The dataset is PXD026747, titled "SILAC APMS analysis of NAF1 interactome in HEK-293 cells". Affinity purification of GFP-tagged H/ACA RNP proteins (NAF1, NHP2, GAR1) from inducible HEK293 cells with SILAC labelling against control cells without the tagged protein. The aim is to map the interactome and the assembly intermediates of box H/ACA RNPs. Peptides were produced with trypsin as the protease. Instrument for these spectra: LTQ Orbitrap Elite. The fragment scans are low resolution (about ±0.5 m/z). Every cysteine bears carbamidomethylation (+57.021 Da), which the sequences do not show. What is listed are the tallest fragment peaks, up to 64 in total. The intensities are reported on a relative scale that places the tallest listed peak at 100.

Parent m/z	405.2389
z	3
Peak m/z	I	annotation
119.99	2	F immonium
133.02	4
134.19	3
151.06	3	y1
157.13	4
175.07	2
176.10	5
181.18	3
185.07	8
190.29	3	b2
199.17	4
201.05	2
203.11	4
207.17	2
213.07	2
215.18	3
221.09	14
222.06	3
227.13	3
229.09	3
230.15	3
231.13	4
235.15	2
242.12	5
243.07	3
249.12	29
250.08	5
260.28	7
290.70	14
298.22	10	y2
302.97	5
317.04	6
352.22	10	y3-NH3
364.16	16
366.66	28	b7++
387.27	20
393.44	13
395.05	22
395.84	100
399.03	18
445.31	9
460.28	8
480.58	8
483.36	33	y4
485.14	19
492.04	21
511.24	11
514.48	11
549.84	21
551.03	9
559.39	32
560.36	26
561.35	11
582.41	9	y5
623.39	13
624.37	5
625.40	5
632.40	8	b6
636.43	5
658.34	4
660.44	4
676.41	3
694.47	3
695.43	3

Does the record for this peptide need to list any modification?
Yes, this peptide has a SILAC label on K2 and a SILAC label on K11.

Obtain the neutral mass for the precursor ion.
(m/z − 1.00728) × 3 = 1212.695 Da.

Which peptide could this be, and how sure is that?
GK[+4.0251]IEEAVNAFK[+4.0251]
Confidence: 0.99
Could also be: none

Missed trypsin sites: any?
None.

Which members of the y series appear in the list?
y1, y2, y4 and y5.

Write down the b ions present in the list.
b2, b6 and b7.

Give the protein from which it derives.
Aspartyl/asparaginyl beta-hydroxylase (ASPH, Q12797), residues 355 to 365.